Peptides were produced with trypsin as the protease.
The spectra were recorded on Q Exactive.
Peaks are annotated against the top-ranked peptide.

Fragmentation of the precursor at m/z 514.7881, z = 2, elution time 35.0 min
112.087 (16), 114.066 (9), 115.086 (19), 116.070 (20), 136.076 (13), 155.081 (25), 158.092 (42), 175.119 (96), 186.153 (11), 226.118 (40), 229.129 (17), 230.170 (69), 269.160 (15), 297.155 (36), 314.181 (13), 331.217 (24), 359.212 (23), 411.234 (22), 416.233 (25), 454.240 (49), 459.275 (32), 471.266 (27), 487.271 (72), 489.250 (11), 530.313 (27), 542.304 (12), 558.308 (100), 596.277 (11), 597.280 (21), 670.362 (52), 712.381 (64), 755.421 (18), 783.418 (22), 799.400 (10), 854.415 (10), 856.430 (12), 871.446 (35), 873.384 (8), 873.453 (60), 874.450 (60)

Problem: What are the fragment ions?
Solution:
ion	m/z
b4	558.308
y1	175.119
b3	487.271
intact tag	230.170
b6	712.381
y8	670.362
y5-NH3	454.240
y1-NH3	158.092
internal APG	226.118
internal GAAP	297.155
a3	459.275
y5	471.266
a4	530.313
internal PG	155.081
b2	416.233
a1	331.217
b1	359.212
b7	783.418
a7	755.421
y2-NH3	229.129
R-NH3 immonium	112.087
y6	542.304

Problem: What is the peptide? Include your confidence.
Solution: [+229.1629]-EGAAPGAAR [confident]

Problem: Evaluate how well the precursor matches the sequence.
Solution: With a calculated m/z of 514.7880, the error comes to +0.3 ppm.

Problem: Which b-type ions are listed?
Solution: b1, b2, b3, b4, b6 and b7.

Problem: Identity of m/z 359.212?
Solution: Identity of m/z 359.212: b1 - the first residue (E), charge 1+.

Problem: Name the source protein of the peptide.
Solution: SHC-transforming protein 1 (SHC1, P29353), residues 370 to 378.